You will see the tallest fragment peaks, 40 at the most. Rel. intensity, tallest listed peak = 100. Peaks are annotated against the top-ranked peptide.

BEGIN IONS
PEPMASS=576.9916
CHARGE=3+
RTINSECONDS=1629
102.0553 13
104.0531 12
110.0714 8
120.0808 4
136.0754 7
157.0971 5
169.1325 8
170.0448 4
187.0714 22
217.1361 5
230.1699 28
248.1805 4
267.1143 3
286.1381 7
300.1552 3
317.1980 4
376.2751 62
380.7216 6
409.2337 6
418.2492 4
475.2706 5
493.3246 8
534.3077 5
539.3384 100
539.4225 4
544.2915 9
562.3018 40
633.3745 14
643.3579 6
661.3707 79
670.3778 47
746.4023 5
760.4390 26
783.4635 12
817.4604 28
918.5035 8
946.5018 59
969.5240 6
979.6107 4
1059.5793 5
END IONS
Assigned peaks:
- y1 +K(tmt), 376.2751
- y2 +Y, 539.3384
- y3 +M, 670.3778
- y4 +L, 783.4635
- y6 +GE, 969.5240
- b1 +(tmt)-S, 317.1980
- b2 +T, 418.2492
- b3 +G, 475.2706
- b4 +S, 562.3018
- b5 +V, 661.3707
- b6 +V, 760.4390
- b7 +G, 817.4604
- b8 +E, 946.5018
- b9 +L, 1059.5793
- b4-H2O, 544.2915
- b5-H2O, 643.3579
- a4, 534.3077
- a5, 633.3745
- a8, 918.5035
- internal-VG, 157.0971
- internal-GE, 187.0714
- internal-VGE, 286.1381
- internal-GEL, 300.1552
- immonium E, 102.0553
- immonium M, 104.0531
- immonium Y, 136.0754
- cleaved tag, 230.1699
Shortlist:
1. (tmt)-STGSVVGELMYK(tmt) 99%
Chemical formula: C71[13C]8H131N15[15N]2O23S
Precursor error: -0.2 ppm
Bond coverage: 11 of 11
Protein's organism: Gallus gallus
Measured neutral mass: 1727.953 Da
Order not shown by the fragments: none

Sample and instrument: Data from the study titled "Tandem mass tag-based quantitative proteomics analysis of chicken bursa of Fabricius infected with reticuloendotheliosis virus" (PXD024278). Sample organism: Gallus gallus. The sample: strain: specific-pathogen-free chicken; material: bursa of Fabricius; fraction: 5. For digestion, trypsin was used. The measurements used Q Exactive Plus as the mass spectrometer and HCD for fragmentation.